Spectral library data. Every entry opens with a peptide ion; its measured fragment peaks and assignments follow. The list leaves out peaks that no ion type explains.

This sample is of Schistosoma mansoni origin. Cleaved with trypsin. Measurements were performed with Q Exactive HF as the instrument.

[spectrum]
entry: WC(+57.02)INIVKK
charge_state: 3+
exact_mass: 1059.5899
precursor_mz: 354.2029
(84.081,40) "imm K-NH3"; (86.097,100) "imm L/I"; (87.055,5) "imm N"; (101.108,2) "imm K"; (129.102,49) "y1-H2O"; (130.086,13) "y1-NH3"; (133.042,4) "imm C(cam)"; (147.112,22) "y1"; (159.091,40) "imm W"; (257.196,2) "y2-H2O";
(258.181,1) "y2-NH3"; (275.207,12) "y2"; (319.121,1) "a2"; (327.202,2) "internal NIV"; (347.117,9) "b2"; (374.275,12) "y3"; (388.164,9) "internal C(+57.02)IN"; (487.359,6) "y4"; (557.216,2) "b4-NH3"; (584.379,2) "y5-NH3";
(601.402,14) "y5"
Chance of being right: 0.99

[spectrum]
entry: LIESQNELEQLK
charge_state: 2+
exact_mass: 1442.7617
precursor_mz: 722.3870
(101.071,4) "imm Q"; (102.055,4) "imm E"; (129.102,32) "y1-H2O"; (130.086,13) "y1-NH3"; (147.113,21) "y1"; (199.071,4) "internal ES-H2O"; (199.180,100) "a2"; (215.139,7) "internal IE-CO"; (217.082,5) "internal ES"; (227.175,30) "b2";
(243.133,10) "internal IE"; (244.093,4) "internal NE"; (260.196,4) "y2"; (356.219,5) "b3"; (371.229,8) "y3-NH3"; (388.255,7) "y3"; (517.296,25) "y4"; (630.380,20) "y5"; (759.422,9) "y6"; (873.461,27) "y7";
(984.501,14) "y8-NH3"; (1088.554,58) "y9"; (1167.554,17) "b10-NH3"; (1199.594,21) "y10-H2O"; (1217.596,62) "y10"
Chance of being right: 0.99

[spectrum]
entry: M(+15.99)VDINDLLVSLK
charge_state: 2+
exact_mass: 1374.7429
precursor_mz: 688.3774
(129.102,12) "y1-H2O"; (130.086,14) "y1-NH3"; (147.113,27) "y1"; (219.116,100) "a2"; (247.111,26) "b2"; (347.228,19) "y3"; (362.137,36) "b3"; (446.295,16) "y4"; (901.528,38) "y8"; (1014.619,31) "y9";
(1129.649,32) "y10"
Chance of being right: 0.99

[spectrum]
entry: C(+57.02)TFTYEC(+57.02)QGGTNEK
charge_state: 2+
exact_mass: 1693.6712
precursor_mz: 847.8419
(120.081,29) "imm F"; (129.102,27) "y1-H2O"; (136.075,18) "imm Y"; (147.112,29) "y1"; (234.090,61) "a2"; (243.109,17) "internal QGG"; (244.075,69) "b2-H2O"; (262.085,69) "b2"; (391.143,31) "b3-H2O"; (491.245,34) "y4";
(492.189,30) "b4-H2O"; (548.262,17) "y5"; (605.290,100) "y6"; (716.313,18) "y7-NH3"; (893.375,100) "y8"; (1022.418,91) "y9"; (1185.475,93) "y10"; (1286.522,32) "y11"
Chance of being right: 0.99

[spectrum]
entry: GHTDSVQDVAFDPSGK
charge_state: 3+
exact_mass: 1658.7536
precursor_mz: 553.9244
(120.079,9) "imm F"; (129.102,12) "y1-H2O"; (130.086,4) "y1-NH3"; (147.112,6) "y1"; (157.097,1) "internal PS-CO"; (167.093,1) "a2"; (185.092,2) "internal PS"; (186.124,1) "y2-H2O"; (187.107,10) "y2-NH3"; (195.087,13) "b2";
(204.134,10) "y2"; (215.102,1) "internal DV"; (224.102,1) "internal PSG-H2O"; (242.113,2) "internal PSG"; (244.092,10) "internal QD"; (263.103,1) "internal FD"; (273.155,2) "y3-H2O"; (291.166,11) "y3"; (296.135,7) "b3"; (334.139,3) "internal AFD";
(370.207,11) "y4-H2O"; (388.218,100) "y4"; (393.151,2) "b4-H2O"; (411.160,6) "b4"; (480.183,12) "b5-H2O"; (498.193,21) "b5"; (503.244,12) "y5"; (569.267,5) "a6"; (579.250,24) "b6-H2O"; (597.262,17) "b6";
(650.312,20) "y6"; (707.308,1) "b7-H2O"; (721.349,52) "y7"; (725.322,5) "b7"; (820.420,6) "y8"; (822.333,9) "b8-H2O"; (840.346,36) "b8"; (935.443,9) "y9"; (939.411,2) "b9"
Chance of being right: 0.99